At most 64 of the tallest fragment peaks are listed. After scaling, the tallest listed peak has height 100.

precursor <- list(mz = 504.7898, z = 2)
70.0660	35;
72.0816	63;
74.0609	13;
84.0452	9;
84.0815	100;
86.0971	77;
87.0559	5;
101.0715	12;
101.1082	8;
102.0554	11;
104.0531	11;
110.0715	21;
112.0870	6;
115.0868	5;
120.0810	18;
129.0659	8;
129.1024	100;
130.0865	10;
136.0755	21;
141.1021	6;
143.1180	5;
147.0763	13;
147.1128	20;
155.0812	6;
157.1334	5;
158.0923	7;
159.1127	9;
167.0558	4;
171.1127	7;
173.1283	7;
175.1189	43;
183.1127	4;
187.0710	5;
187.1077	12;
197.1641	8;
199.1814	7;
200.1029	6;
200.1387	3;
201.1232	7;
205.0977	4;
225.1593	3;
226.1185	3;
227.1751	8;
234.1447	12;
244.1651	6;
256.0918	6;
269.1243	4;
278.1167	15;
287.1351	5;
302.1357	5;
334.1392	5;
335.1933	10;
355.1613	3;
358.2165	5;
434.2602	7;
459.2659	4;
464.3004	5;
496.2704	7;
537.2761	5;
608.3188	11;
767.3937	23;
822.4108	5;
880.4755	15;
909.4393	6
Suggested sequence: KLGFEVTSK - 0.99
Modified residues: none | Molecular formula: C46H77N11O14 | Monoisotopic mass: 1007.5651 Da | Share of listed intensity explained: 56% | Backbone bonds with an ion: 6 of 8 | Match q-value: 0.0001 | Source protein: M20 (Carboxypeptidase Ss1) subfamily protein (MXAN_5097, Q1D272) | Protein's organism: Myxococcus xanthus | Observed mass: 1007.565 Da | Order taken from the database: G3-E5
Explained peaks: imm. K-NH3 84.0815; y(1)-H2O 129.1024; imm. L/I 86.0971; imm. V 72.0816; y(7) 767.3937; y(1) 147.1128; imm. F 120.0810; y(8) 880.4755; imm. T 74.0609; y(2) 234.1447; imm. E 102.0554; y(1)-NH3 130.0865; y(3) 335.1933; imm. E-H2O 84.0452; a(1) 101.1082; y(4) 434.2602; internal-GFE 334.1392; b(2)-NH3 225.1593
Probable second peptide in the scan: VSDVASQFR (2+), giving y(1) 175.1189; b(2) 187.1077; b(3) 302.1357; y(4) 537.2761; y(5) 608.3188; y(7) 822.4108; y(8) 909.4393

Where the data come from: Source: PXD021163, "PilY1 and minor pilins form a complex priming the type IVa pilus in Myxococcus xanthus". Species of origin: Myxococcus xanthus DK 1622. Experimental condition: strain: DK1622 derivative. Peptides were produced with trypsin as the protease. MS used: Q Exactive.